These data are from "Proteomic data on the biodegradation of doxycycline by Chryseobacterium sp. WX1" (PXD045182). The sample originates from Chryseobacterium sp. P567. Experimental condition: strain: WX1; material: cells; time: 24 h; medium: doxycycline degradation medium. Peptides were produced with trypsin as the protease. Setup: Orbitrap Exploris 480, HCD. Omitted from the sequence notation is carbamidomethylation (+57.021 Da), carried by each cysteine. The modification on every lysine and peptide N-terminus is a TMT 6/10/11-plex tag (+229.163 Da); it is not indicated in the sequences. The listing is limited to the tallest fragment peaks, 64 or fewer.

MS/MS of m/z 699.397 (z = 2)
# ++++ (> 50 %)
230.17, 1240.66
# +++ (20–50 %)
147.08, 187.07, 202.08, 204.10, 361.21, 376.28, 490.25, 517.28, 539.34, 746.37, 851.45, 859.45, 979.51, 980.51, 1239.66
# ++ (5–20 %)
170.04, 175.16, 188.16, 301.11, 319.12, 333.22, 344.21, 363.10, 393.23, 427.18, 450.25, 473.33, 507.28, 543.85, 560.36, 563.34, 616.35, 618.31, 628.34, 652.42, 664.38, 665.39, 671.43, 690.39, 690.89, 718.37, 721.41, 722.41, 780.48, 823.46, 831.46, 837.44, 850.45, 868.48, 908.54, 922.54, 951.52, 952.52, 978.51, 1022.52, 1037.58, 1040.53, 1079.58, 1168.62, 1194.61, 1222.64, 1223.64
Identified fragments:
376.28  y1
539.34  y2
652.42  y3
780.48  y4
908.54  y5
1037.58  y6
361.21  b1
490.25  b2
618.31  b3
746.37  b4
859.45  b5
1022.52  b6
333.22  a1
718.37  a4
831.46  a5
690.39  p-H2O(2+)
690.89  p-NH3(2+)
230.17  cleaved tag
Candidate peptides: {"MEQQIYK": "very high, 99%"}
Mods: only the fixed ones | Share of listed intensity explained: 35% | Observed mass: 1396.779 Da